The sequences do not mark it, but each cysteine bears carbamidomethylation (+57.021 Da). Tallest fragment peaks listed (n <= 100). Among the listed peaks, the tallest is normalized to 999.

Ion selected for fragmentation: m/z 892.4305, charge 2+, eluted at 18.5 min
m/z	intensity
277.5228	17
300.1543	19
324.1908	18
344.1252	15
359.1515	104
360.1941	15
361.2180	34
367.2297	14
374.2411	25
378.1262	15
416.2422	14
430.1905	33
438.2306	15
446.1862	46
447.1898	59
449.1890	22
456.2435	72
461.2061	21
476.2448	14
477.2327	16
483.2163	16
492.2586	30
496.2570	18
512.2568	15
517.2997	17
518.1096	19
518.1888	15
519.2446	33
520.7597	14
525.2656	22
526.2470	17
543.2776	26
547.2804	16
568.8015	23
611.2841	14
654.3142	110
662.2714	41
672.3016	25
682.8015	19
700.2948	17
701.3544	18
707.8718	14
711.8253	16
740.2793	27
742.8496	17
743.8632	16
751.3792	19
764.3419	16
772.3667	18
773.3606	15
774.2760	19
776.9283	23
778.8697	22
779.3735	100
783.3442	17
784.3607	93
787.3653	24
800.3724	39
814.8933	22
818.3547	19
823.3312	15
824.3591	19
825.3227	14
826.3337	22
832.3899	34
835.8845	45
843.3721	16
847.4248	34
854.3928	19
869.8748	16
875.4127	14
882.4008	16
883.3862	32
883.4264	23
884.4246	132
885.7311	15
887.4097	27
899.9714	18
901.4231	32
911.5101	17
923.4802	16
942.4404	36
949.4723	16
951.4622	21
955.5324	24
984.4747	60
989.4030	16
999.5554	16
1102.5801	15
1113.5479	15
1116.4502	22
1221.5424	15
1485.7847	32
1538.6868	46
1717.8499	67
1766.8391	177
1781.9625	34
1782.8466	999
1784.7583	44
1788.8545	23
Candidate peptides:
* LNLDSEQTVEYMVSR, probability 99%
Modified residues: none
Formula: C75H122N20O28S
Monoisotopic mass: 1782.8458 Da
Mass error: +0.4 ppm
Protein match: 26S proteasome regulatory subunit RPN3 (RPN3, P40016)
Observed mass: 1782.846 Da
Interpreted peaks: b(6)-H2O at 654.3142, y(6) at 784.3607, b(4) at 456.2435, y(8) at 984.4747, y(13)-H2O at 1538.6868, y(14)^2 at 835.8845, b(7) at 800.3724, y(3) at 361.2180, b(8) at 901.4231, y(4) at 492.2586, b(5) at 543.2776, y(7) at 883.4264, b(5)-H2O at 525.2656, y(13)^2 at 778.8697, b(3)-NH3 at 324.1908, b(5)-NH3 at 526.2470, b(7)-NH3 at 783.3442, b(4)-H2O at 438.2306

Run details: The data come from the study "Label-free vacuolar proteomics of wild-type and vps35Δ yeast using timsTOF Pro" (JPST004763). Sample: Saccharomyces cerevisiae. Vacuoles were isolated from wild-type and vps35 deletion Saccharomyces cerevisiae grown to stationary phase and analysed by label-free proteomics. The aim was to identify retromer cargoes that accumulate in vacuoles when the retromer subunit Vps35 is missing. Conditions of this sample: strain: BY4741; material: isolated vacuoles; genotype: vps35 deletion; time: stationary phase. The proteins had been digested by trypsin. The instrument in this experiment was timsTOF Pro.